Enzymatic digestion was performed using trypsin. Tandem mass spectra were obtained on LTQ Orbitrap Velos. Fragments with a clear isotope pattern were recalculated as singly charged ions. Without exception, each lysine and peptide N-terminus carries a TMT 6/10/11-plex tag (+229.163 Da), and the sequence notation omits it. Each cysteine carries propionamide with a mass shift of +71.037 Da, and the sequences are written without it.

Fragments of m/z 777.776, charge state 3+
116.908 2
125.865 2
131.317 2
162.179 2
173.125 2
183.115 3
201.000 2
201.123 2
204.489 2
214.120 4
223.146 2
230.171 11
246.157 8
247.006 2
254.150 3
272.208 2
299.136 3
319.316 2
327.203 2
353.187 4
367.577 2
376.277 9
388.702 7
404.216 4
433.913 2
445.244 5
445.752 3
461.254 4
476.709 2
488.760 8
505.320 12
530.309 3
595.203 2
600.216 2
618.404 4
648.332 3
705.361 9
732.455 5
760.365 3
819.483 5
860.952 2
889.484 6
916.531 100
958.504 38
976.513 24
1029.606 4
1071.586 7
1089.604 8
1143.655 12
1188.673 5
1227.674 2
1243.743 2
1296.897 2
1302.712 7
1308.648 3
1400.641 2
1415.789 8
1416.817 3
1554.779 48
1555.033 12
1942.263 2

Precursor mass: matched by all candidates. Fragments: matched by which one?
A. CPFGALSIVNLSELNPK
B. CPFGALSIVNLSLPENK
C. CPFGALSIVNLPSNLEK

C
Matched fragment ions of the b and y series: 13 for A, 13 for B and 17 for C.

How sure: firm
Interpreted peaks: int. LS-H2O at 183.12; int. LS at 201.12; int. VN at 214.12; cleaved tag at 230.17; int. PSN at 299.14; int. IVN at 327.20; y1 at 376.28; b1 at 404.22; y2 at 505.32; y3 at 618.40; b3 at 648.33; b4 at 705.36; y4 at 732.46; y5 at 819.48; b6 at 889.48; y6 at 916.53; b7-H2O at 958.50; b7 at 976.51; y7 at 1029.61; b8-H2O at 1071.59; b8 at 1089.60; y8 at 1143.66; b9 at 1188.67; b10 at 1302.71; b11 at 1415.79